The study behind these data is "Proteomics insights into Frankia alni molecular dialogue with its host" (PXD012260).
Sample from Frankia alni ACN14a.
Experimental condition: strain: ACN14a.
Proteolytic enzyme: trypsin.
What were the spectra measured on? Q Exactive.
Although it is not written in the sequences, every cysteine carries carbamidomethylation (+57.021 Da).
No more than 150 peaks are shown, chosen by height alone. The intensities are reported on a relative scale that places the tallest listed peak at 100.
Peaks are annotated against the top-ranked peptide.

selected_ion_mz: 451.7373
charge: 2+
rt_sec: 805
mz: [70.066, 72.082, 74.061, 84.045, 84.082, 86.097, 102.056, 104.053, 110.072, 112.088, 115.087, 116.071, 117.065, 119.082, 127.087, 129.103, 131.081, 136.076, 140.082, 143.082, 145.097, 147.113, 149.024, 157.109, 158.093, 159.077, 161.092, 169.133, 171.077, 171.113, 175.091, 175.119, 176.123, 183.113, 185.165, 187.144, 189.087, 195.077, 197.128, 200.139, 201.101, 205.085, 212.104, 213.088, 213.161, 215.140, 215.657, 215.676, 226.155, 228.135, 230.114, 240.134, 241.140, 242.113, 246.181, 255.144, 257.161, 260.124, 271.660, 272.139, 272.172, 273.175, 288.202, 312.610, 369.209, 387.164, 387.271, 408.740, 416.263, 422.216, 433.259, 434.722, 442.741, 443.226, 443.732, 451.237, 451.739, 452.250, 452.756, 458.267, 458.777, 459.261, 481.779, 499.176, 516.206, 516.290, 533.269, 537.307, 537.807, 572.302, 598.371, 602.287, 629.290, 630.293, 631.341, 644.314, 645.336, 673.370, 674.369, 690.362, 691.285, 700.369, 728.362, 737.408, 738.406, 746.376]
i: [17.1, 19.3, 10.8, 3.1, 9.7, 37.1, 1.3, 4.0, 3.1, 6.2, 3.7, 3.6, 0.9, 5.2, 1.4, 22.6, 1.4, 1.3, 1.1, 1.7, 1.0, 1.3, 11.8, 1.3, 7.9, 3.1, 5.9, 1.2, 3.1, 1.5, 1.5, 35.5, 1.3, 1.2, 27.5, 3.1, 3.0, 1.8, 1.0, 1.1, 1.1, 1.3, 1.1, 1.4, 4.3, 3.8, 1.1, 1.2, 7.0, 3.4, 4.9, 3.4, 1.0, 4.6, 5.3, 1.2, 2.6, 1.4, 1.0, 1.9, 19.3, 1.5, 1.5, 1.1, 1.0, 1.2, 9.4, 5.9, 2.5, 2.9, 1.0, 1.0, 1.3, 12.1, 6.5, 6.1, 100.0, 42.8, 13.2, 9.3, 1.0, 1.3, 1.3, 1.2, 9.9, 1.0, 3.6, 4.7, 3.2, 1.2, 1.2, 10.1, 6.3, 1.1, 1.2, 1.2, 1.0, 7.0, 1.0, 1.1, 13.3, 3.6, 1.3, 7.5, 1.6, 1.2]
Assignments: 175.119 [y1 +R] | 387.271 [y3 +LV] | 631.341 [y5 +ED] | 746.376 [y6 +D] | 272.139 [b2 +RD] | 516.206 [b4 +ED] | 629.290 [b5 +L] | 728.362 [b6 +V] | 157.109 [y1-H2O] | 158.093 [y1-NH3] | 257.161 [y2-NH3] | 499.176 [b4-NH3] | 700.369 [a6] | 442.741 [prec-H2O++] | 443.226 [prec-NH3++] | 451.739 [prec++] | 72.082 [immonium V] | 84.045 [immonium E-H2O] | 86.097 [immonium L/I] | 102.056 [immonium E] | 112.088 [immonium R-NH3] | 176.123 [y1 M+1] | 443.732 [prec-NH3++ M+1] | 630.293 [b5 M+1]
Proposed sequence: RDEDLVR
How sure: 45%
Other contenders: RDDELVR (15%)
The evidence is split between these peptides.
Measured neutral mass: 901.460 Da